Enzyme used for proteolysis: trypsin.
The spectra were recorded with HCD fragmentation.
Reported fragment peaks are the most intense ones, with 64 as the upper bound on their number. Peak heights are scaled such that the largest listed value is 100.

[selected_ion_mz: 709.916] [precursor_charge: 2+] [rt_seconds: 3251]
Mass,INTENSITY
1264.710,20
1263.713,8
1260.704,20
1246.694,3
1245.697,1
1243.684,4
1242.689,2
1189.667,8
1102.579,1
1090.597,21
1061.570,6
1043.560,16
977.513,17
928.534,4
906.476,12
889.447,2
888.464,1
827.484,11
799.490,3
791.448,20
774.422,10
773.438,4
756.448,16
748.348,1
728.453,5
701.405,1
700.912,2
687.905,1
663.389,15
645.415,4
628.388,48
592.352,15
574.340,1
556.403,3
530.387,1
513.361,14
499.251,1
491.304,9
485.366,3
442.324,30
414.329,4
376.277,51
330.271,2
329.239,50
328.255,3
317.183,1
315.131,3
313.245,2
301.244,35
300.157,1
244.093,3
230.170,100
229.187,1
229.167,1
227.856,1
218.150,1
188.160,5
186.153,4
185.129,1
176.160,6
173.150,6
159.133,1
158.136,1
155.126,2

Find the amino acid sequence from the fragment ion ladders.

Precursor at m/z 709.916 and 2+, hence neutral mass 1417.817 Da.

y ladder (C-terminus first), start = water + proton (19.018):
y1 376.277: +357.259 = K(+229.16)
y2 491.304: +115.027 = D
y3 592.352: +101.048 = T
y4 663.389: +71.037 = A
y5 791.448: +128.059 = Q
y6 906.476: +115.028 = D
y7 977.513: +71.037 = A
y8 1090.597: +113.084 = L/I
Subtracting the last y ion from MH+: 328.23 = V with the terminal +229.16

b ladder (N-terminus first), start = proton (1.007):
b1 329.239: +328.232 = V with the terminal +229.16
b2 442.324: +113.085 = L/I
b3 513.361: +71.037 = A
b4 628.388: +115.027 = D
b5 756.448: +128.060 = Q
b6 827.484: +71.036 = A
b7 928.534: +101.050 = T
b8 1043.560: +115.026 = D
Last b -> MH+ - H2O (whole peptide): 357.25 = K(+229.16)

Peptide: [TMT6plex]-VLADQATDK[TMT6plex] | calculated mass: 1417.818 Da. Note that the steps do not separate L from I.

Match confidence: 99%
Identified fragments:
185.13 → int LA
230.17 → intact tag
244.09 → int DQ
300.16 → int LAD
301.24 → a1
315.13 → int ADQ
329.24 → b1
376.28 → y1
414.33 → a2
442.32 → b2
485.37 → a3
491.30 → y2
513.36 → b3
574.34 → y3-H2O
592.35 → y3
628.39 → b4
663.39 → y4
700.91 → prec-H2O++
701.41 → prec-NH3++
728.45 → a5
756.45 → b5
773.44 → y5-H2O
774.42 → y5-NH3
791.45 → y5
799.49 → a6
827.48 → b6
888.46 → y6-H2O
889.45 → y6-NH3
906.48 → y6
928.53 → b7
977.51 → y7
1043.56 → b8
1090.60 → y8